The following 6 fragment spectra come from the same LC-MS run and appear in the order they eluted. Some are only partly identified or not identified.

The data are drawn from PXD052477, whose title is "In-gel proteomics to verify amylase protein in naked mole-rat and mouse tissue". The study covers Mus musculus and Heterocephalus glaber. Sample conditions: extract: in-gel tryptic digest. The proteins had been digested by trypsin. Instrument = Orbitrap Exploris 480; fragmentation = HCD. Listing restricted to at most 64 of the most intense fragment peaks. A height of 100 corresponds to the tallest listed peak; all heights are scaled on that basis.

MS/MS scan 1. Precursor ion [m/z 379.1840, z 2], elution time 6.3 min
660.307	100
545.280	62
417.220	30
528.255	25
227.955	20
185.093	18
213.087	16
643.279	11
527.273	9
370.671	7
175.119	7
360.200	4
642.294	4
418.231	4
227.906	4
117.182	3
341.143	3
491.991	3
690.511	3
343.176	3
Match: no peptide assigned

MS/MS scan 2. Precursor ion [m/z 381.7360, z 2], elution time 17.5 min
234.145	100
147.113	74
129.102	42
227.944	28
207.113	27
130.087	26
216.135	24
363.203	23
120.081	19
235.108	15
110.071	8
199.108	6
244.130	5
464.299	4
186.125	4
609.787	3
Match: not identified

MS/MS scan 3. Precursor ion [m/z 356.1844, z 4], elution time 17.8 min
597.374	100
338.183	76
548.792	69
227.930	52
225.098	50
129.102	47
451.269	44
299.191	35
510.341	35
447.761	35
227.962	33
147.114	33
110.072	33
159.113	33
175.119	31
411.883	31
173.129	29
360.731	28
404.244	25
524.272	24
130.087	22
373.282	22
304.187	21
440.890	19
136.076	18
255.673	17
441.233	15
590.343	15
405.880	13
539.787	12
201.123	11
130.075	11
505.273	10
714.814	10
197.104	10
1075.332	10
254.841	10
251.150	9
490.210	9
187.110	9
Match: TSHSDSSIYIRR, 99%
Error: +1.8 ppm | From protein: Calmin (Clmn, A0AAX6QNZ5)
Fragment assignments: y1 at 175.119; y4++ at 304.187; y5++ at 360.731; y6++ at 404.244; y7++ at 447.761; y8++ at 505.273; y9++ at 548.792; y10+++ at 411.883; y11+++ at 440.890; y4-NH3 at 590.343; y9-H2O++ at 539.787; immonium H at 110.072; immonium Y at 136.076

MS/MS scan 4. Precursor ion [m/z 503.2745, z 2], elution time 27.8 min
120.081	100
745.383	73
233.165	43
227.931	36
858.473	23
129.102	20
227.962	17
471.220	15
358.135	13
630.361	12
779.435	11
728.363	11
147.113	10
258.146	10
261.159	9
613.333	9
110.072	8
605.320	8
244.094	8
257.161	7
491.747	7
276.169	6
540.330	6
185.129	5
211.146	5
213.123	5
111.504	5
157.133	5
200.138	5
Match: FLDQNLQK, 85%
Error: +5.3 ppm
Fragment assignments: y1 at 147.113; y5 at 630.361; y6 at 745.383; y7 at 858.473; b2 at 261.159; y1-H2O at 129.102; y2-H2O at 257.161; y2-NH3 at 258.146; y5-NH3 at 613.333; y6-NH3 at 728.363; a2 at 233.165; internal DQ at 244.094; internal DQN at 358.135; internal LDQN at 471.220; immonium F at 120.081

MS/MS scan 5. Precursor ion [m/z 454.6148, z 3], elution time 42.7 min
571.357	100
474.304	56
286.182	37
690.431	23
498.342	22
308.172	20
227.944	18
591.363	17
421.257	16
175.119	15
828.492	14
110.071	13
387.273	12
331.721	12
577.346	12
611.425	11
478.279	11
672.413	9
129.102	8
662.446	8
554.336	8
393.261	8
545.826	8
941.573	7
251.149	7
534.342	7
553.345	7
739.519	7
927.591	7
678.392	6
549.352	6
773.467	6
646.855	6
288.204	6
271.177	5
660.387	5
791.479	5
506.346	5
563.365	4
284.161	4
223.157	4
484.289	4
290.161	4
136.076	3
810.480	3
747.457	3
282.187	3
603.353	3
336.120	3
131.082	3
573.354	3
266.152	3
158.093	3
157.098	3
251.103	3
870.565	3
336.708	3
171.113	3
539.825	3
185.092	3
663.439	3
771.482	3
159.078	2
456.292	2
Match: no reliable match

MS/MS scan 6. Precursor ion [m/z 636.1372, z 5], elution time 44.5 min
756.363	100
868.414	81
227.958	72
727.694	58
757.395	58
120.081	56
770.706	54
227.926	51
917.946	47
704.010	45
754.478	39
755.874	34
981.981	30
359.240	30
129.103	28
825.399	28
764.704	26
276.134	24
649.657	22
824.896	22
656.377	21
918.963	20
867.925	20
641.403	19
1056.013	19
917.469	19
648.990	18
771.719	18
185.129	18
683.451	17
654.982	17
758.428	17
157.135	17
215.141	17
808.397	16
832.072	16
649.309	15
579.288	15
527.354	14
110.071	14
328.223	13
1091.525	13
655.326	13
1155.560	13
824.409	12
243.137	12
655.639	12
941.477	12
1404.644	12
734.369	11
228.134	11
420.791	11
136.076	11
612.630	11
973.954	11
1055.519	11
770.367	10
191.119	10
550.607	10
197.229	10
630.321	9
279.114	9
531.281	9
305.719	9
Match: not identified